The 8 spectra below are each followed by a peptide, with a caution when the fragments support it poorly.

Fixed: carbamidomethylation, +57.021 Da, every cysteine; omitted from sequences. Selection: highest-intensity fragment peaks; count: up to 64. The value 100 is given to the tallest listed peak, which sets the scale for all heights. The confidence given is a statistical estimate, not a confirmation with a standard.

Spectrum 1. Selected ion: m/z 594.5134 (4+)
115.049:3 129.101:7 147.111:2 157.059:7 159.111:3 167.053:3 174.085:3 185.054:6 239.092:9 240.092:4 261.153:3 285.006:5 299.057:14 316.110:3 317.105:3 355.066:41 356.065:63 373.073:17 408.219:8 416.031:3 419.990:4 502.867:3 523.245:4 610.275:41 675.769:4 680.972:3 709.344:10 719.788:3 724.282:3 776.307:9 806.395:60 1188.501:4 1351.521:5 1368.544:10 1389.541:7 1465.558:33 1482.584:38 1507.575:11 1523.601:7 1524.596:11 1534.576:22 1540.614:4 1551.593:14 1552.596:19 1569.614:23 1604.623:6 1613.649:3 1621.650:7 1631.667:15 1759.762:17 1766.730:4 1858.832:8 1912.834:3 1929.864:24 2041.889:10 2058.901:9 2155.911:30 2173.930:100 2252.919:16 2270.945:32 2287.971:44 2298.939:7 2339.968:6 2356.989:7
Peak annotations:
* 147.111 = y1
* 261.153 = y2
* 408.219 = y3
* 523.245 = y4
* 610.275 = y5
* 709.344 = y6
* 806.395 = y7
* 1389.541 = y12
* 1631.667 = y14
* 1759.762 = y15
* 1858.832 = y16
* 1929.864 = y17
* 2058.901 = y18
* 2173.930 = y19
* 2287.971 = y20
* 317.105 = b3
* 1368.544 = b12
* 1482.584 = b13
* 1569.614 = b14
* 129.101 = y1-H2O
* 1613.649 = y14-H2O
* 1912.834 = y17-NH3
* 2041.889 = y18-NH3
* 2155.911 = y19-H2O
* 2270.945 = y20-NH3
* 185.054 = b2-NH3
* 1351.521 = b12-NH3
* 675.769 = b12-H2O^2+
* 1465.558 = b13-NH3
* 1551.593 = b14-H2O
* 1552.596 = b14-NH3
* 776.307 = b14-H2O^2+
* 174.085 = a2
* 316.110 = int. DEA
Peptide call: SNDEAVKELTENNSPVSDFNK and a calcium ion in place of two protons (+37.947 Da), position not fixed by the fragments
How sure: very likely
Also possible: none found

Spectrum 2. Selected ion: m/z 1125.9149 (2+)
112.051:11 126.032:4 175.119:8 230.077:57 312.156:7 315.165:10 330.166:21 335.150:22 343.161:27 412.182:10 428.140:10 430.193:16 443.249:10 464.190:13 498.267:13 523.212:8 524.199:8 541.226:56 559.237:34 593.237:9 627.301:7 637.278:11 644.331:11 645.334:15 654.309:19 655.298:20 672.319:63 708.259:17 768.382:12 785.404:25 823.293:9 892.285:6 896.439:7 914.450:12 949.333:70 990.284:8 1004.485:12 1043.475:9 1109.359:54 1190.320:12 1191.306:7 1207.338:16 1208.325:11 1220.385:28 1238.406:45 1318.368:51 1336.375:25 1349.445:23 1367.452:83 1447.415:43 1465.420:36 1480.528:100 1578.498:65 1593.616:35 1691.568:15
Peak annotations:
* 175.119 = y1
* 335.150 = y2
* 464.190 = y3
* 593.237 = y4
* 708.259 = y5
* 823.293 = y6
* 990.284 = y7
* 1207.338 = y9
* 1336.375 = y10
* 1465.420 = y11
* 1578.498 = y12
* 1691.568 = y13
* 230.077 = b2
* 343.161 = b3
* 430.193 = b4
* 559.237 = b5
* 672.319 = b6
* 785.404 = b7
* 914.450 = b8
* 1043.475 = b9
* 949.333 = y8-H3PO4
* 1109.359 = y9-H3PO4
* 1190.320 = y9-NH3
* 1238.406 = y10-H3PO4
* 1318.368 = y10-H2O
* 1367.452 = y11-H3PO4
* 1447.415 = y11-H2O
* 1480.528 = y12-H3PO4
* 1593.616 = y13-H3PO4
* 412.182 = b4-H2O
* 541.226 = b5-H2O
* 654.309 = b6-H2O
* 655.298 = b6-NH3
* 768.382 = b7-NH3
* 896.439 = b8-H2O
* 315.165 = a3
* 312.156 = int. LSE-H2O
* 330.166 = int. LSE
* 443.249 = int. LSEI
Peptide call: N[+0.9840]NLSEILEECGS[+79.9663]DDEECR as its M+1 isotope
How sure: likely
Also possible: NN[+0.9840]LSEILEECGS[+79.9663]DDEECR as its M+1 isotope, long shot

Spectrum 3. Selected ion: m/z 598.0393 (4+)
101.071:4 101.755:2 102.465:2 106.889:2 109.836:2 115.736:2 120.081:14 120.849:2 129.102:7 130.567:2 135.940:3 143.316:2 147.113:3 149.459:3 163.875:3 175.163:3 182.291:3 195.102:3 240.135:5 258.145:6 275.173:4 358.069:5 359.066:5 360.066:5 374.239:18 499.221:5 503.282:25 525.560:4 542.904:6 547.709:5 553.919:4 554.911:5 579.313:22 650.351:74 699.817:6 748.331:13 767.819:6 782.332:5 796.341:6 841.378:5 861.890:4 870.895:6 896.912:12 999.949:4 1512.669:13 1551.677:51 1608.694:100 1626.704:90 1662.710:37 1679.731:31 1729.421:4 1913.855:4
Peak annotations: none made
Peptide call: unassigned

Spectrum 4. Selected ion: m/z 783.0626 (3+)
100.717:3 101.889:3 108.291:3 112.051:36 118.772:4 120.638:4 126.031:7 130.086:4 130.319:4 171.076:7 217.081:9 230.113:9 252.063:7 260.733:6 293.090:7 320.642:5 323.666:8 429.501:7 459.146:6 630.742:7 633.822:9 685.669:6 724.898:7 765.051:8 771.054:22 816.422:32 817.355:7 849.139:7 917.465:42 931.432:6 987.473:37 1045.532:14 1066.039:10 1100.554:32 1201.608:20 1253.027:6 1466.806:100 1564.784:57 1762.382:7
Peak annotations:
* 816.422 = y7
* 917.465 = y8
* 1045.532 = y9
* 1066.039 = y19^2+
* 217.081 = b2
* 987.473 = b9
* 1100.554 = b10
* 1201.608 = b11
* 130.086 = y1-NH3
Peptide call: SEAVDRVTELTTQTNN[+0.9840]LQQAK
How sure: long shot
Also possible: SEAVDRVTELTTQTN[+0.9840]NLQQAK, long shot; SEAVDRVTELTTQTNNLQQ[+0.9840]AK, long shot; SEAVDRVTELTTQTNNLQ[+0.9840]QAK, long shot
Too few site-determining ions to place the modification firmly.

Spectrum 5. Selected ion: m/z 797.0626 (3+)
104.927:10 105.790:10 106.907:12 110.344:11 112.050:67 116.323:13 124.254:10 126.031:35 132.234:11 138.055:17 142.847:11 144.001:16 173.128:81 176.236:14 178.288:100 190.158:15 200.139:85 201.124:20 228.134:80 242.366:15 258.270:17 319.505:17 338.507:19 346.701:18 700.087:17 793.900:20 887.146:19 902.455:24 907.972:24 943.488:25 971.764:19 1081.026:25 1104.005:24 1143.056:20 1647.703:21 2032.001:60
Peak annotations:
* 902.455 = y8
* 793.900 = y15^2+
* 2032.001 = y19
* 1081.026 = y20^2+
* 228.134 = b2
* 200.139 = a2
Peptide call: NLEM[+15.9949]ANLLLDQGASPDSVDKNK as its M+1 isotope
How sure: toss-up
Also possible: none found

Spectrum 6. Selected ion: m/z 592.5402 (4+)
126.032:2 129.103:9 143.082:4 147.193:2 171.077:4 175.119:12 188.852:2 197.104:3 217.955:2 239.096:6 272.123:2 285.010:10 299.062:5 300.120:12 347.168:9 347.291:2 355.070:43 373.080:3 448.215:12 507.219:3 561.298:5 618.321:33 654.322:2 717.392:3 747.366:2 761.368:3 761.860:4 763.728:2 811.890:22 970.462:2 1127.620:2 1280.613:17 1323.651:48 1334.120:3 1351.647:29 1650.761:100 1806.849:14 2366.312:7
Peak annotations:
* 175.119 = y1
* 347.168 = y3
* 448.215 = y4
* 561.298 = y5
* 618.321 = y6
* 717.392 = y7
* 1280.613 = b13
* 1351.647 = b14
* 761.368 = b16^2+
* 1650.761 = b17
* 1806.849 = b19
* 197.104 = b2-NH3
* 1323.651 = a14
* 143.082 = int. P[+15.9949]G-CO
* 171.077 = int. P[+15.9949]G
* 300.120 = int. P[+15.9949]GE
Peptide call: GRP[+15.9949]GQQGRP[+15.9949]GEAGAP[+15.9949]GEVGITGDR
How sure: long shot
Also possible: none found

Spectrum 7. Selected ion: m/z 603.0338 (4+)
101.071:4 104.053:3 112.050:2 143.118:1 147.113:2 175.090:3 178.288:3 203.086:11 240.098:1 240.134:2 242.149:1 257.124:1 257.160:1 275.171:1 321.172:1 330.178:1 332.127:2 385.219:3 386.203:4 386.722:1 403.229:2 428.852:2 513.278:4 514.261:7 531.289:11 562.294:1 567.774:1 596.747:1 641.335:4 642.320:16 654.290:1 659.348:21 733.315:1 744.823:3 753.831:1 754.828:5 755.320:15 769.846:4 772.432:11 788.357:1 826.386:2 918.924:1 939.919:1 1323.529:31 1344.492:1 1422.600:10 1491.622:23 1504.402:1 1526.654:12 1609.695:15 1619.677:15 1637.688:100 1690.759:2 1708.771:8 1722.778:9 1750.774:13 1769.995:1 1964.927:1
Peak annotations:
* 147.113 = y1
* 275.171 = y2
* 403.229 = y3
* 531.289 = y4
* 659.348 = y5
* 330.178 = y5^2+
* 772.432 = y6
* 386.722 = y6^2+
* 769.846 = y13^2+
* 826.386 = y14^2+
* 918.924 = y16^2+
* 203.086 = b2
* 332.127 = b3
* 1323.529 = b12
* 1422.600 = b13
* 1637.688 = b15
* 1750.774 = b16
* 257.160 = y2-H2O
* 385.219 = y3-H2O
* 386.203 = y3-NH3
* 513.278 = y4-H2O
* 514.261 = y4-NH3
* 642.320 = y5-NH3
* 1491.622 = b14-H2O
* 1619.677 = b15-H2O
* 175.090 = a2
* 1609.695 = a15
* 1722.778 = a16
* 242.149 = int. LQ
* 257.124 = int. QQ
* 101.071 = imm Q
* 104.053 = imm M
Peptide call: MAELQGQLGNQDVSQIQQQQK + a calcium ion in place of two protons (+37.947 Da) (site open)
How sure: very likely
Also possible: none found

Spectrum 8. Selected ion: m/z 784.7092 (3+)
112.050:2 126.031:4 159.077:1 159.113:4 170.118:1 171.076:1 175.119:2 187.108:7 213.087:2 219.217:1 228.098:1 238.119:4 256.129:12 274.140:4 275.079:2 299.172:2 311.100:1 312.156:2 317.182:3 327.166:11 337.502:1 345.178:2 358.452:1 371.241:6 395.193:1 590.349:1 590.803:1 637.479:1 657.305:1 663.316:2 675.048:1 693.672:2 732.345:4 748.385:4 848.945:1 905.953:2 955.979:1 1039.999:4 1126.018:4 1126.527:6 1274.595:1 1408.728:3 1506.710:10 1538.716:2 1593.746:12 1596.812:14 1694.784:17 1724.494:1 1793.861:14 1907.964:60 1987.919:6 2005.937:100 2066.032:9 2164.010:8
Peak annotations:
* 175.119 = y1
* 371.241 = y3
* 732.345 = y6
* 1506.710 = y12
* 1593.746 = y13
* 1694.784 = y14
* 1793.861 = y15
* 2005.937 = y17
* 2164.010 = y19
* 1126.018 = y20^2+
* 187.108 = b2
* 274.140 = b3
* 345.178 = b4
* 1408.728 = y12-H3PO4
* 748.385 = y13-H3PO4^2+
* 1596.812 = y14-H3PO4
* 905.953 = y16-H3PO4^2+
* 1907.964 = y17-H3PO4
* 1987.919 = y17-H2O
* 2066.032 = y19-H3PO4
* 256.129 = b3-H2O
* 327.166 = b4-H2O
* 159.113 = a2
* 317.182 = a4
* 159.077 = int. SA
* 213.087 = int. PD
* 312.156 = int. PDV
* 1126.527 = y20^2+ M+1
Peptide call: VSSAPDVTSPYTEQRPPS[+79.9663]PVR as its M+2 isotope
How sure: near certain
Also possible: none found

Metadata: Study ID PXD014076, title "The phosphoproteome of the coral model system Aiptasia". The sample was prepared from Exaiptasia diaphana. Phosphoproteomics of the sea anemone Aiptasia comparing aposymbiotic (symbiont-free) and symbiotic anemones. Digestion: trypsin. Fragment m/z values are singly charged equivalents where a charge could be assigned, and as recorded otherwise.